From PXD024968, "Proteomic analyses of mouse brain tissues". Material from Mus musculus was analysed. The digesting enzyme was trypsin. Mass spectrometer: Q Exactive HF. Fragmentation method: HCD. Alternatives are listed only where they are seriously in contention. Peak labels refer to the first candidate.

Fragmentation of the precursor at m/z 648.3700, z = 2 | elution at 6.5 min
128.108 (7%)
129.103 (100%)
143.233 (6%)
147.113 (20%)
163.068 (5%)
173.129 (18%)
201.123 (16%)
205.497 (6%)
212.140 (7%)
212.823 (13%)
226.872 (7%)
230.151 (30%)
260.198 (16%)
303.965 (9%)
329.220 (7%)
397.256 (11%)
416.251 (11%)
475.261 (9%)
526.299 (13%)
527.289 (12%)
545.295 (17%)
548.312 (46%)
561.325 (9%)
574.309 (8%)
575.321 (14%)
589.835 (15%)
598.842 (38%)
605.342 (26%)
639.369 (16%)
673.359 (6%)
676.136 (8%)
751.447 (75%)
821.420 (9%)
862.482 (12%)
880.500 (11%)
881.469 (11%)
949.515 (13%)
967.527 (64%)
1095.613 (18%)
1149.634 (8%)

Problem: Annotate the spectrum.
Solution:
129.10 y(1)-18
751.45 y(6)
967.53 y(8)
548.31 y(9)^2
598.84 y(10)^2
230.15 internal TK
605.34 internal PKEHL
147.11 y(1)
1095.61 y(9)
173.13 a(2)
545.30 b(5)
639.37 prec-18^2
201.12 b(2)
260.20 y(2)
589.84 y(10)-18^2
575.32 b(10)^2
949.52 y(8)-18
526.30 y(4)
527.29 b(5)-18
862.48 y(7)-18
416.25 b(4)
397.26 y(3)
881.47 b(8)-18
880.50 y(7)
475.26 y(8)-18^2
1149.63 b(10)
329.22 b(3)
212.14 internal TK-18

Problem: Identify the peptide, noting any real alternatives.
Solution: VTKSEPKEHLK (very high, 99%)

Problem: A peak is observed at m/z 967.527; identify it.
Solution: The peak at m/z 967.527 is y(8): the last 8 residues (SEPKEHLK), charge 1+.

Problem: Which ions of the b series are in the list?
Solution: b2, b3, b4, b5 and b10.

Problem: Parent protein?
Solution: Glycogen debranching enzyme (Agl, F8VPN4), residues 324 to 334.